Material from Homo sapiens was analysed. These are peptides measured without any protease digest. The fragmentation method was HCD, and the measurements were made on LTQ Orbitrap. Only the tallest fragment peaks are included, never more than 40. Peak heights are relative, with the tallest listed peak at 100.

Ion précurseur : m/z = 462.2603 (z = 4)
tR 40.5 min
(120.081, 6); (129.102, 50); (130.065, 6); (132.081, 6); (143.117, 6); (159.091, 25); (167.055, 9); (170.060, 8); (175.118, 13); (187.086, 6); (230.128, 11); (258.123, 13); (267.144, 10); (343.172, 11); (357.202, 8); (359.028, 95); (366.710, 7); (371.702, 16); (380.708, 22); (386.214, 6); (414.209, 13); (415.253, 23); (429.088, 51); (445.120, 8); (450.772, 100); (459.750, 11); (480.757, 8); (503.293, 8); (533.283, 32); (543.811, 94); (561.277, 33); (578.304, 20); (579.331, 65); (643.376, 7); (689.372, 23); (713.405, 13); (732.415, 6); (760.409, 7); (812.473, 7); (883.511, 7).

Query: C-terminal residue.
R = arginine.

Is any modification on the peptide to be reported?
No reportable modification.

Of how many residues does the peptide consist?
Number of residues: 16.

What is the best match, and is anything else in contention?
GERAFKAWAVARLSQR
Est. probability: 99%

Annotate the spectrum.
450.772: y_8++ | 543.811: y_9++ | 579.331: y_10++ | 561.277: b_5 | 533.283: a_5 | 159.091: imm. W | 689.372: b_6 | 415.253: y_7++ | 380.708: b_7++ | 371.702: b_7-H2O++ | 713.405: y_6-NH3 | 175.118: y_1 | 414.209: b_4 | 258.123: internal AW | 343.172: b_3 | 230.128: internal AW-CO | 503.293: y_4 | 357.202: y_6-NH3++ | 760.409: b_7 | 883.511: y_8-NH3 | 812.473: y_7-NH3 | 643.376: y_11++ | 120.081: imm. F | 386.214: a_4 | 732.415: a_7

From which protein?
Albumin (ALB, P02768), residues 231 to 246.

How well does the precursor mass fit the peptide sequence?
0.0 ppm, based on a calculated m/z of 462.2603.

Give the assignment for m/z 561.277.
m/z 561.277 is due to b_5, that is, the first 5 residues (GERAF), charge 1+.

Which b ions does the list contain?
b3, b4, b5, b6 and b7.